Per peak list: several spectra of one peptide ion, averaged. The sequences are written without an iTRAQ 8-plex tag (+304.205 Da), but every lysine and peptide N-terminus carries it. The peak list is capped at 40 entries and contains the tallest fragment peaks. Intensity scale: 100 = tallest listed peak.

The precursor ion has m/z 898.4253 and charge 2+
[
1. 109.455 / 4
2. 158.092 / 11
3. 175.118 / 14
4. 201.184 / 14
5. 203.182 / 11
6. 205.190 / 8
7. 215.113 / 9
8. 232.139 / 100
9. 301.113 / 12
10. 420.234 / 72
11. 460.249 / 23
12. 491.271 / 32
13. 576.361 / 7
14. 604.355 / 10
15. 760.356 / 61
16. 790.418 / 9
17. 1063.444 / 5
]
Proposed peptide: DAIEGMN[+0.9840]GQDLDGR
Conf.: 98%
Elemental formula: C65[13C]7H118N21[15N]O29S | Bond coverage: 9 of 13 | Species: Arabidopsis thaliana
Ion assignments: 158.09 y1-NH3, 175.12 y1, 215.11 y2-NH3, 232.14 y2, 301.11 internal N[+0.9840]GQ, 420.23 b1, 460.25 y4, 491.27 b2, 576.36 a3, 604.36 b3, 760.36 y7, 790.42 b5, 1063.44 y10

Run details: Organism of origin: Arabidopsis thaliana. Fragmentation: HCD.